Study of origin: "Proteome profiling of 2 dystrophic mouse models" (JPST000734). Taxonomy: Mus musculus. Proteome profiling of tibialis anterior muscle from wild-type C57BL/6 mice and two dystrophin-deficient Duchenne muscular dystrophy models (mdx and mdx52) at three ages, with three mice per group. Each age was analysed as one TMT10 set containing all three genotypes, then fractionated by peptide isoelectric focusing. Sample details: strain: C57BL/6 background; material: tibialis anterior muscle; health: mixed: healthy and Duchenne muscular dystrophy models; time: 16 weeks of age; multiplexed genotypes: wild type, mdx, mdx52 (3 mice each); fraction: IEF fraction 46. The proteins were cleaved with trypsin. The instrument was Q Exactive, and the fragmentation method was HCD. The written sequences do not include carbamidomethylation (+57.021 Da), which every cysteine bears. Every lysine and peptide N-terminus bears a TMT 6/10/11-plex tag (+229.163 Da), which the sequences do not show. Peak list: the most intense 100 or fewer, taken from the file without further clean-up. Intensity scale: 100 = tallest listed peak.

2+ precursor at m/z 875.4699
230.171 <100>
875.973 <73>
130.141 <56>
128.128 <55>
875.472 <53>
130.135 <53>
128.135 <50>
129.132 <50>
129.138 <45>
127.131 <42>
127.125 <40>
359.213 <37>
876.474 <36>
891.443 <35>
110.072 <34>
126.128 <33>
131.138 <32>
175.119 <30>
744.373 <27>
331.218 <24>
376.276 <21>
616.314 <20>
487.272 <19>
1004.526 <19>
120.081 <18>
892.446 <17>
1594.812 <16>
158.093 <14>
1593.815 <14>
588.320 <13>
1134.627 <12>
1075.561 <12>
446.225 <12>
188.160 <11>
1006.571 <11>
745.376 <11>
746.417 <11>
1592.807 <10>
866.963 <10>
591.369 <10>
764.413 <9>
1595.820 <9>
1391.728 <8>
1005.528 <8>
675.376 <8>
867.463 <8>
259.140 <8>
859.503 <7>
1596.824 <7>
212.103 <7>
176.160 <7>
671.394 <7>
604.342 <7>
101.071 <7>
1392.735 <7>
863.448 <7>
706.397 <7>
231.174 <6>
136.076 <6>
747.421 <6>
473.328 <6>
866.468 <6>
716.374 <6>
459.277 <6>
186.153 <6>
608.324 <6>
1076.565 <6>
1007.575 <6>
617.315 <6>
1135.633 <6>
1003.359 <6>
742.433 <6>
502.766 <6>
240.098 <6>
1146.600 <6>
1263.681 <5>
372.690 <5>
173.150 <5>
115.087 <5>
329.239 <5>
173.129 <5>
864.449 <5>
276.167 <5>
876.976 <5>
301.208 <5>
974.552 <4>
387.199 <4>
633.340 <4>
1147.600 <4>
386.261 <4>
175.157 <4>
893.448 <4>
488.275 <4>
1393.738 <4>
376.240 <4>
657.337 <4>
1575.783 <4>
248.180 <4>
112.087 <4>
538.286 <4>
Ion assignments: 230.171 tag ion; 875.973 precursor++ 13C; 130.141 reporter; 128.128 reporter; 875.472 precursor++; 130.135 reporter; 128.135 reporter; 129.132 reporter; 129.138 reporter; 127.131 reporter; 127.125 reporter; 359.213 b1; 876.474 precursor++ 13C2; 891.443 b5; 126.128 reporter; 131.138 reporter; 175.119 y1; 744.373 b4; 331.218 a1; 616.314 b3; 487.272 b2; 1004.526 b6; 120.081 Imm-F; 892.446 b5 13C; 158.093 y1-NH3; 588.320 a3; 1134.627 y10; 1075.561 b7; 1006.571 y9; 745.376 b4 13C; 746.417 y7; 866.963 precursor-NH3++; 1391.728 y12; 1005.528 b6 13C; 675.376 y6; 867.463 precursor-NH3++ 13C; 259.140 y2-NH3; 859.503 y8; 604.342 y5; 101.071 Imm-Q; 1392.735 y12 13C; 863.448 a5; 231.174 tag ion 13C; 747.421 y7 13C; 866.468 precursor-H2O++; 716.374 a4; 459.277 a2; 1076.565 b7 13C; 1007.575 y9 13C; 617.315 b3 13C; 1135.633 y10 13C; 1146.600 b8; 1263.681 y11; 864.449 a5 13C; 276.167 y2; 876.976 precursor++ 13C3; 387.199 y3-NH3; 1147.600 b8 13C; 893.448 b5 13C2; 488.275 b2 13C; 1393.738 y12 13C2; 112.087 Imm-R-NH3
Peptide call: EQEQFLAASLQTR
Est. probability: 99%
Alternatives: none
Modifications: only the fixed ones
Theoretical neutral mass: 1748.9260 Da
Precursor error: -0.4 ppm
Share of listed intensity explained: 81%
Bonds covered: 10 of 12
Species: Mus musculus